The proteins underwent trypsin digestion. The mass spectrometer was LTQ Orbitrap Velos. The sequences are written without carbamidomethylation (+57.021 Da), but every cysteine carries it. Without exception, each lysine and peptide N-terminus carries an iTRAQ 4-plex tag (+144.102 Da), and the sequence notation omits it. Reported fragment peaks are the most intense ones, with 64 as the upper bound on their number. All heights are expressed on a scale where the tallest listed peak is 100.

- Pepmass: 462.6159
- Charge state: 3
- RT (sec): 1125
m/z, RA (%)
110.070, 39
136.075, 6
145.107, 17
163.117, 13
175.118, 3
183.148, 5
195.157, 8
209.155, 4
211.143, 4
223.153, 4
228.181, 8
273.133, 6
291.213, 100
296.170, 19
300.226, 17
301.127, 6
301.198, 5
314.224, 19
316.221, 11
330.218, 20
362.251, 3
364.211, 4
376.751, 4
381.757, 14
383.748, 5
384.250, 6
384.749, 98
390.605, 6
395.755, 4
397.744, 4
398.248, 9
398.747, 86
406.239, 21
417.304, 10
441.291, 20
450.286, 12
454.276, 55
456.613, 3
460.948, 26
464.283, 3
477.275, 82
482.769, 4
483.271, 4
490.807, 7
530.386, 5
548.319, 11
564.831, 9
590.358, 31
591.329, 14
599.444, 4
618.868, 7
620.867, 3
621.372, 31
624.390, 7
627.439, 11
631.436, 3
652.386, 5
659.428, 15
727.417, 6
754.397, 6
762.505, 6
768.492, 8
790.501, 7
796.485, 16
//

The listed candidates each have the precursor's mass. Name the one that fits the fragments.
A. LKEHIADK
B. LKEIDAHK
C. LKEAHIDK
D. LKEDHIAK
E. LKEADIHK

The answer is A.

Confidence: 0.90
Assignments: 110.070 is H immonium, 145.107 is tag ion, 291.213 is y1, 330.218 is b3^2, 364.211 is y5^2, 398.747 is b4^2, 406.239 is y2, 456.613 is p-H2O^3, 477.275 is y3, 490.807 is b6^2, 530.386 is b2, 548.319 is b7^2, 564.831 is y7^2, 590.358 is y4, 631.436 is a3, 652.386 is int(KEHI), 659.428 is b3, 727.417 is y5, 768.492 is a4, 796.485 is b4